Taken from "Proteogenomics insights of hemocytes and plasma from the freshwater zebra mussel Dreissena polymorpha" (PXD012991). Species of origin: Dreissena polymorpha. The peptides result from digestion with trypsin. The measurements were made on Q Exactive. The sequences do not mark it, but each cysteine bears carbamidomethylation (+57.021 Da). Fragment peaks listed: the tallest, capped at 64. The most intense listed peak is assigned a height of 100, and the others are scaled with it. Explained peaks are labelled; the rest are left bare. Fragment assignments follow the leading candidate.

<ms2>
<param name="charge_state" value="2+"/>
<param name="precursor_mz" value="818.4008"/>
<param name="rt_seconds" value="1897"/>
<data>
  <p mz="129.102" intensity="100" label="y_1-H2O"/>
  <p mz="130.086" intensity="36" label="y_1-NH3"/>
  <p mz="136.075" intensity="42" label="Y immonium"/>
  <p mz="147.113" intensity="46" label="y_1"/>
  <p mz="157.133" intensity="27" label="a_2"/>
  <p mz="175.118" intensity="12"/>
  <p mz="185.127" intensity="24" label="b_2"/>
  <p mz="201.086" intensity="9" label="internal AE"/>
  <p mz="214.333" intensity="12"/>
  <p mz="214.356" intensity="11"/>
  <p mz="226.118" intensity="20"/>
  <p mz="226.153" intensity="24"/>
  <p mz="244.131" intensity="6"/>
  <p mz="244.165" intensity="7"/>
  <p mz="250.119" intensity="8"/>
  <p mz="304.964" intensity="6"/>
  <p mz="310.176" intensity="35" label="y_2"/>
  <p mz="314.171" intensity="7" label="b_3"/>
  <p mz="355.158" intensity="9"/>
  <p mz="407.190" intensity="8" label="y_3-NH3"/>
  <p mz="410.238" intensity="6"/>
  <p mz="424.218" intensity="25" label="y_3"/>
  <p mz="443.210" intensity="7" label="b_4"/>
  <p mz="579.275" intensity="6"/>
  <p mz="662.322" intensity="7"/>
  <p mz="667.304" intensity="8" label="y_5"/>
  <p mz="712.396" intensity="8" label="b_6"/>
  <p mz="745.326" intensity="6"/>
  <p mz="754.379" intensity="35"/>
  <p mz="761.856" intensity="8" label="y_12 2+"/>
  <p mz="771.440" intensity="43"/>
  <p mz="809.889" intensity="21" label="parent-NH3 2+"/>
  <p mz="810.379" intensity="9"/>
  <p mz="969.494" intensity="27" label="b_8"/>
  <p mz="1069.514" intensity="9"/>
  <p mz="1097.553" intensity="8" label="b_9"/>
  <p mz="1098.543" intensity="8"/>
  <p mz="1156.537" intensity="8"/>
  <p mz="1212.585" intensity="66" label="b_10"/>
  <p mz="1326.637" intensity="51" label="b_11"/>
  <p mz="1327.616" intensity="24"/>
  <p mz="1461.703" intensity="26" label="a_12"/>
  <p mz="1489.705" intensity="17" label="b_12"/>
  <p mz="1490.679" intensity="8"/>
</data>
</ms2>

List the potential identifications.
LAEELRQEQDNYK (secure, 99%)

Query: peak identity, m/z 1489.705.
m/z 1489.705 = b_12; the first 12 residues (LAEELRQEQDNY), charge 1+.